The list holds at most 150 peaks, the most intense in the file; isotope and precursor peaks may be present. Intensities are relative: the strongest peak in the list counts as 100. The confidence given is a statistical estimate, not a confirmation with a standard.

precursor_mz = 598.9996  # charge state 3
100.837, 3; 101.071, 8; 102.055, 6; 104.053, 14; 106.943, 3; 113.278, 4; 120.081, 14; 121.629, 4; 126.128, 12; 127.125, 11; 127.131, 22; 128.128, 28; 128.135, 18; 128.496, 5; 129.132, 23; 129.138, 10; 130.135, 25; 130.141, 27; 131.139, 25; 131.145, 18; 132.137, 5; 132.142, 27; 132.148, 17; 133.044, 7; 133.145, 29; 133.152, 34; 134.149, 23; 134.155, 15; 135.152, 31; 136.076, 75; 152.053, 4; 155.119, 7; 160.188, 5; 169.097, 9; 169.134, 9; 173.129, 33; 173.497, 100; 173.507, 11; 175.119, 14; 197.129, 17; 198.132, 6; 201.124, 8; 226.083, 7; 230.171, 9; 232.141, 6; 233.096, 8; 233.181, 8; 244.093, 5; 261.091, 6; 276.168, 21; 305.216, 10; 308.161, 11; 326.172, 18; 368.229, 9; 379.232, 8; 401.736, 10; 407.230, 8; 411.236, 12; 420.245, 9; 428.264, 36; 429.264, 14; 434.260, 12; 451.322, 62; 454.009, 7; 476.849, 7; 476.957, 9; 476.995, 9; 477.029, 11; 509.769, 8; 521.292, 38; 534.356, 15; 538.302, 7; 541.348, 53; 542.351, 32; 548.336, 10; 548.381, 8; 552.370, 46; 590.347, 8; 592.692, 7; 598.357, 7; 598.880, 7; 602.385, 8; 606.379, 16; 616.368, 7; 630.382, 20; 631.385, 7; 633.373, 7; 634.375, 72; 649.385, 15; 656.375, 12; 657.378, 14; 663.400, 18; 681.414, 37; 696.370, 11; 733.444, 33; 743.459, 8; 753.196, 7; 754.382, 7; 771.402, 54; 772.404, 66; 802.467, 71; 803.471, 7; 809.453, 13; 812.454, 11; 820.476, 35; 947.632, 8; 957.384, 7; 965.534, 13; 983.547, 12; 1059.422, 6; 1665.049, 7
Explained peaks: 102.055 Imm-E, 104.053 Imm-M, 126.128 tag reporter, 127.125 tag reporter, 127.131 tag reporter, 128.128 tag reporter, 128.135 tag reporter, 129.132 tag reporter, 129.138 tag reporter, 130.135 tag reporter, 130.141 tag reporter, 131.139 tag reporter, 131.145 tag reporter, 132.137 tag reporter, 132.142 tag reporter, 132.148 tag reporter, 133.145 tag reporter, 133.152 tag reporter, 134.149 tag reporter, 134.155 tag reporter, 135.152 tag reporter, 136.076 Imm-Y, 305.216 whole tag, 420.245 b1, 451.322 y1, 521.292 b2, 534.356 y2-H2O, 552.370 y2, 606.379 a3, 616.368 b3-H2O, 634.375 b3, 663.400 y3-H2O, 681.414 y3, 733.444 b4, 802.467 b5-H2O, 803.471 b5-H2O isotope, 812.454 y4, 820.476 b5, 965.534 b6-H2O, 983.547 b6
ID: [TMTpro]-DTLVSYMETK[TMTpro], 99%
Monoisotopic mass: 1793.9730 Da
Mass error: +2.2 ppm
Bond coverage: 9 of 9
Precursor neutral mass: 1793.977 Da
Order taken from the database: none

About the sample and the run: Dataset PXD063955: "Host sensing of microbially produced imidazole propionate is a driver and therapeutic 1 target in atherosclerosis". The sample under study is from Mus musculus. The protease used was trypsin. The mass spectrometer used was Orbitrap Fusion, with HCD as the fragmentation method.